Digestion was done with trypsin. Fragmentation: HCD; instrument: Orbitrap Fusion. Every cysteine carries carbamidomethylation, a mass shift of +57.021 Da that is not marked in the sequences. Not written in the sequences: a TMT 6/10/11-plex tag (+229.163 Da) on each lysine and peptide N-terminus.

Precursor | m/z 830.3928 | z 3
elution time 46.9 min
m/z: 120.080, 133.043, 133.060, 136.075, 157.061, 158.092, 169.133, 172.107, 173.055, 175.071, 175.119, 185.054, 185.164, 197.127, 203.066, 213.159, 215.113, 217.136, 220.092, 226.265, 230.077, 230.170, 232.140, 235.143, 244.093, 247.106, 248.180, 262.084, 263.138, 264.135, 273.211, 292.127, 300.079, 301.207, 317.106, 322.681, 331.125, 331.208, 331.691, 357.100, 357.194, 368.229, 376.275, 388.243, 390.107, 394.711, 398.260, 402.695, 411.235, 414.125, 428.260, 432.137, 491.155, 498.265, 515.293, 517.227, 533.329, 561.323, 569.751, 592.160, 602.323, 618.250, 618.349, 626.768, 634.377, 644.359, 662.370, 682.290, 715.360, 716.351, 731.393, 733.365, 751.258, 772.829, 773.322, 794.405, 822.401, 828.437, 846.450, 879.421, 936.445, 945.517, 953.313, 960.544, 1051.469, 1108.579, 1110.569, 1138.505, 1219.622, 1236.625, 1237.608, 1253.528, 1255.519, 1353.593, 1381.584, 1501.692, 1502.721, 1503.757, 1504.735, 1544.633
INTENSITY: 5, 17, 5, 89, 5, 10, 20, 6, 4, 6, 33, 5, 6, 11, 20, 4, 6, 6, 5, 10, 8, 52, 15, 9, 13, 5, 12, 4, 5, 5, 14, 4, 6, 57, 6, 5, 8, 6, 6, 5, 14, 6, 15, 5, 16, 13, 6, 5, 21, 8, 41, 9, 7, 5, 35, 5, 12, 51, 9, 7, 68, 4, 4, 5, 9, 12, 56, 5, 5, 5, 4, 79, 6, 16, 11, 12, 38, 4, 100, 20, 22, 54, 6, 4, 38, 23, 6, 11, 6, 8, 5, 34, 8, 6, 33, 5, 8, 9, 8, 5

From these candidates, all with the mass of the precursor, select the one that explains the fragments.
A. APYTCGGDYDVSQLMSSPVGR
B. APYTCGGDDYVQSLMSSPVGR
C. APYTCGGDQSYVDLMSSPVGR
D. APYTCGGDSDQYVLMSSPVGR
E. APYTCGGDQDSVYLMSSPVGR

Choose D, APYTCGGDSDQYVLMSSPVGR. How many b and y ions does each candidate match? 16 for A, 16 for B, 16 for C, 21 for D and 18 for E.

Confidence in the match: 99%
Fragment assignments: 133.043 (C(cam) immonium); 136.075 (Y immonium); 157.061 (internal SS-H2O); 158.092 (y1-NH3); 169.133 (internal PV-CO); 173.055 (internal GD); 175.071 (internal SS); 175.119 (y1); 185.054 (internal DS-H2O); 185.164 (internal VL-CO); 197.127 (internal PV); 203.066 (internal DS); 213.159 (internal VL); 215.113 (y2-NH3); 230.077 (internal GGD); 230.170 (intact tag); 232.140 (y2); 235.143 (internal YV-CO); 244.093 (internal DQ); 262.084 (internal TC); 263.138 (internal YV); 264.135 (internal QY-CO); 273.211 (a1); 292.127 (internal QY); 301.207 (b1); 317.106 (internal GGDS); 331.125 (internal SDQ); 331.208 (y3); 390.107 (internal CGGD); 398.260 (b2); 411.235 (y4-NH3); 428.260 (y4); 498.265 (y5-NH3); 515.293 (y5); 533.329 (a3); 561.323 (b3); 602.323 (y6); 634.377 (a4); 644.359 (b4-H2O); 662.370 (b4); 715.360 (y7-H2O); 733.365 (y7); 794.405 (a5); 822.401 (b5); 828.437 (y8-H2O); 846.450 (y8); 879.421 (b6); 936.445 (b7); 945.517 (y9); 1051.469 (b8); 1108.579 (y10); 1138.505 (b9); 1219.622 (y11-NH3); 1253.528 (b10); 1353.593 (a11); 1381.584 (b11)